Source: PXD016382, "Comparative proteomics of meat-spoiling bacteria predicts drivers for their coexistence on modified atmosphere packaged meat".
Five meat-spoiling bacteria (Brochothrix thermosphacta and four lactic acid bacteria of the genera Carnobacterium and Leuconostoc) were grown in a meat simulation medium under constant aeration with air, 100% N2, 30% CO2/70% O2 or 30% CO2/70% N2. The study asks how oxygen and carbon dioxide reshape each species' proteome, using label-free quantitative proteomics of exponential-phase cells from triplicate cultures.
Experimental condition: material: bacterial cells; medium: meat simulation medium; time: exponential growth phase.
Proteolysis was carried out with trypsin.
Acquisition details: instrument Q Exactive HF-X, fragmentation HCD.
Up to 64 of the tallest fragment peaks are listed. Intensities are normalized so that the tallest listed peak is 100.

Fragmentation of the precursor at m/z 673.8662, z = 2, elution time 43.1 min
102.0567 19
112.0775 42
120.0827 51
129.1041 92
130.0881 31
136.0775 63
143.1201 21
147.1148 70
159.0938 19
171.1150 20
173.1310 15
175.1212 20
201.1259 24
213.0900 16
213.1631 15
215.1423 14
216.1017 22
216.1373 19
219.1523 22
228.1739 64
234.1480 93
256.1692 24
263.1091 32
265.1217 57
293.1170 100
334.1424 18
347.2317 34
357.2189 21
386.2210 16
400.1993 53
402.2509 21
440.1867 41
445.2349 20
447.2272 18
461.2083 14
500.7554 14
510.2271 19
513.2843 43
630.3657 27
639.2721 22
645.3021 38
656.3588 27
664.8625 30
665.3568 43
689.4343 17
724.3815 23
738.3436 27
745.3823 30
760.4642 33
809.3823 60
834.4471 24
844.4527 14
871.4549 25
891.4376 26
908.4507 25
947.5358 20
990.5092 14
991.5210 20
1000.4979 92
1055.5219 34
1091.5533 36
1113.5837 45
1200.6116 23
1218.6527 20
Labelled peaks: 147.1148 = y1 +K, 234.1480 = y2 +S, 347.2317 = y3 +L, 834.4471 = y8, 947.5358 = y9 +L, 400.1993 = b3 +RQD, 513.2843 = b4 +L, 724.3815 = b7 +PGG, 871.4549 = b8 +F, 1000.4979 = b9 +E, 500.7554 = b9++, 1113.5837 = b10 +L, 1200.6116 = b11 +S, 129.1041 = y1-H2O, 130.0881 = y1-NH3, 216.1373 = y2-H2O, 664.8625 = p-H2O++, 665.3568 = p-NH3++, 334.1424 = int GFE, 447.2272 = int GFEL, 102.0567 = imm(E), 120.0827 = imm(F)
Proposed peptides: {"RQDLPGGFELSK": "firm, 99%"}
Modified residues: none
Theoretical neutral mass: 1345.6990 Da
Precursor error: +14.0 ppm
Explained intensity: 42%
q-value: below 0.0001
Source protein: SDR family oxidoreductase (MX635_09390, A0AAW8RB38)
Taxon: Carnobacterium divergens
Neutral mass: 1345.718 Da
Order not shown by the fragments: R1-D3, P5-G7
Likely also present: YEFVAVESM[+15.9949]EK [z=2] - 293.1170 = b2, 440.1867 = b3, 510.2271 = y4, 639.2721 = y5, 738.3436 = y6, 809.3823 = y7, 908.4507 = y8, 1055.5219 = y9